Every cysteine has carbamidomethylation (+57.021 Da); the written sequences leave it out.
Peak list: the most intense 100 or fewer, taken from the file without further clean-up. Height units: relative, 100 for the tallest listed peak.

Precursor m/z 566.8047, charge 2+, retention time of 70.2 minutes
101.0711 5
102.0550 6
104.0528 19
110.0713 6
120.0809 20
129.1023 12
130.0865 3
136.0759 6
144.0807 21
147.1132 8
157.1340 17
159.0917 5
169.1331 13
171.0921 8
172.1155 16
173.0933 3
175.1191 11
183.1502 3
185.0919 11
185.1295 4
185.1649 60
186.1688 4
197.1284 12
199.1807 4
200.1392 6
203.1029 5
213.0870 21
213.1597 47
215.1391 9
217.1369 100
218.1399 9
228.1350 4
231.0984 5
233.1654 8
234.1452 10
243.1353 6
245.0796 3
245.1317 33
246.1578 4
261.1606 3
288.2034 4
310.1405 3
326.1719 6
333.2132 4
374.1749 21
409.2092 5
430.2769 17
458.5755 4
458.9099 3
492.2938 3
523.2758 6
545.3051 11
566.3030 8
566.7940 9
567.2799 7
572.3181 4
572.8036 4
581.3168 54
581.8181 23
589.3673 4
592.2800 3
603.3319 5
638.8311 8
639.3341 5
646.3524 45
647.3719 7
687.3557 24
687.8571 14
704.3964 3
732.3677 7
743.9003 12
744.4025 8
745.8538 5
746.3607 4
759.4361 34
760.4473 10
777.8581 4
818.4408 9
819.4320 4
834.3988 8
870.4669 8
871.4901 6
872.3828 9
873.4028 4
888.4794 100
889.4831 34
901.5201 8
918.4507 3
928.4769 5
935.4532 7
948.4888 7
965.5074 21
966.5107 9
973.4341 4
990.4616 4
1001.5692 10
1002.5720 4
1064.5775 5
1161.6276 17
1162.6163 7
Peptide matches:
- MIEITDAALR, secure, 99%
Mods: none
Matched intensity: 38%
Bond coverage: 8 of 9
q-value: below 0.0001
Precursor neutral mass: 1131.595 Da
Order not shown by the fragments: none
Fragment annotation: 175.1191 is y(1), 288.2034 is y(2), 430.2769 is y(4), 545.3051 is y(5), 646.3524 is y(6), 759.4361 is y(7), 888.4794 is y(8), 1001.5692 is y(9), 245.1317 is b(2), 374.1749 is b(3), 870.4669 is y(8)-H2O, 217.1369 is a(2), 102.0550 is E immonium, 104.0528 is M immonium, 218.1399 is a(2) isotope, 889.4831 is y(8) isotope, 1002.5720 is y(9) isotope
Looks chimeric with: VILPDPVFNDQKVSK (3+), giving 147.1132 is y(1), 213.1597 is b(2), 234.1452 is y(2), 333.2132 is y(3), 589.3673 is y(5), 704.3964 is y(6), 818.4408 is y(7), 965.5074 is y(8), 1064.5775 is y(9), 1161.6276 is y(10)

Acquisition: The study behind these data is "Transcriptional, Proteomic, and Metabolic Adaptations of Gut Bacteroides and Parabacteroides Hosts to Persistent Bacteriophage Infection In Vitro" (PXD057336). Cleavage enzyme: trypsin. Acquired on Orbitrap Exploris 480 with HCD.